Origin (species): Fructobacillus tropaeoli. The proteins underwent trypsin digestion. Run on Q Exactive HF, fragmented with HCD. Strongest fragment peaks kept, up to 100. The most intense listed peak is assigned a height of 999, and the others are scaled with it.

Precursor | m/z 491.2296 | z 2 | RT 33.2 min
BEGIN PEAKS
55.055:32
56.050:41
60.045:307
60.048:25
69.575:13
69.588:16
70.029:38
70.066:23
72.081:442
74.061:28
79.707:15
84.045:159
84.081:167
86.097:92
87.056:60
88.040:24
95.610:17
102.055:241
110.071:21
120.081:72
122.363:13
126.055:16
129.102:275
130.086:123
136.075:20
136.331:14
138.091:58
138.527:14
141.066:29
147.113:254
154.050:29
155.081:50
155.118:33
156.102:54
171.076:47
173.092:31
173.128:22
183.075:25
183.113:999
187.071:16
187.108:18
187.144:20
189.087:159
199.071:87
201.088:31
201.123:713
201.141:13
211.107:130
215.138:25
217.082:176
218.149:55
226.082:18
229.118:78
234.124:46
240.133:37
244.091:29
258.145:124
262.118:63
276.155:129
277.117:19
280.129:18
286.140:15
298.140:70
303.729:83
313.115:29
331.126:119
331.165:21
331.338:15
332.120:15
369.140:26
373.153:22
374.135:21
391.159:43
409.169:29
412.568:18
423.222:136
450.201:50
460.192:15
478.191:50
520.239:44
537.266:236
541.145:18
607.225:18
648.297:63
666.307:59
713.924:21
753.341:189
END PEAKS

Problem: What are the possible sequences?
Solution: EVSENFEK [confident, 99%]

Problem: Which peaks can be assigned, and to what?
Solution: 60.045 is imm S; 72.081 is imm V; 84.045 is imm E-H2O; 84.081 is imm K-NH3; 87.056 is imm N; 102.055 is a1; 120.081 is imm F; 129.102 is y1-H2O; 130.086 is y1-NH3; 147.113 is y1; 187.108 is internal VS; 189.087 is internal SE-CO; 199.071 is internal SE-H2O; 201.123 is a2; 211.107 is b2-H2O; 217.082 is internal SE; 226.082 is internal EN-H2O; 229.118 is b2; 234.124 is internal NF-CO; 244.091 is internal EN; 258.145 is y2-H2O; 262.118 is internal NF; 276.155 is y2; 277.117 is internal FE; 298.140 is b3-H2O; 313.115 is internal SEN-H2O; 331.126 is internal SEN; 391.159 is internal ENF; 423.222 is y3; 478.191 is internal SENF; 520.239 is y4-NH3; 537.266 is y4; 648.297 is y5-H2O; 666.307 is y5; 753.341 is y6

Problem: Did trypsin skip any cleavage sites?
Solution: Missed cleavages: none.